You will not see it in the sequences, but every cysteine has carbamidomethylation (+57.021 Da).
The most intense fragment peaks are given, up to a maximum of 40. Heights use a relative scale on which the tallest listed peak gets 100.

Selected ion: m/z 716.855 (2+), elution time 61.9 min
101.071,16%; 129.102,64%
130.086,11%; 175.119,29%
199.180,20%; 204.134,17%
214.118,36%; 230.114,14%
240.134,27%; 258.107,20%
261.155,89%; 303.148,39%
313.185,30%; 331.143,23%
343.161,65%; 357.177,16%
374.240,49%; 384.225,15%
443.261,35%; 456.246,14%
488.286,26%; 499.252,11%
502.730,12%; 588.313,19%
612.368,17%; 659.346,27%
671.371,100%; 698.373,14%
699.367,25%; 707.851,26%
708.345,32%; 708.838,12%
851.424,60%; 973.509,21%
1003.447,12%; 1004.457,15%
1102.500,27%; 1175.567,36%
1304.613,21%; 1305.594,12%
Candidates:
1. KESDSNLAGENIR [99%]
Mods: none
Chemical formula: C57H97N19O24
Calculated monoisotopic mass: 1431.6954 Da
Bonds covered: 7 of 12
Stretches of unproven order: S3-D4, S5-N6, G9-I12
Ions assigned: 175.119 y(1), 240.134 b(2)-H2O, 258.107 AGE internal, 331.143 b(6)++, 357.177 ENI internal, 588.313 y(5), 659.346 y(6), 707.851 prec-H2O++, 708.345 prec-NH3++, 973.509 y(9), 1175.567 y(11), 1304.613 y(12)

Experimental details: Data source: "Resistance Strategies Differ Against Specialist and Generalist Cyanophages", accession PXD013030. Experimental condition: organism: Synechococcus; treatment: cyanophage infection. The digest was prepared with trypsin. The peptide ions were fragmented by HCD; the mass spectrometer was Q Exactive.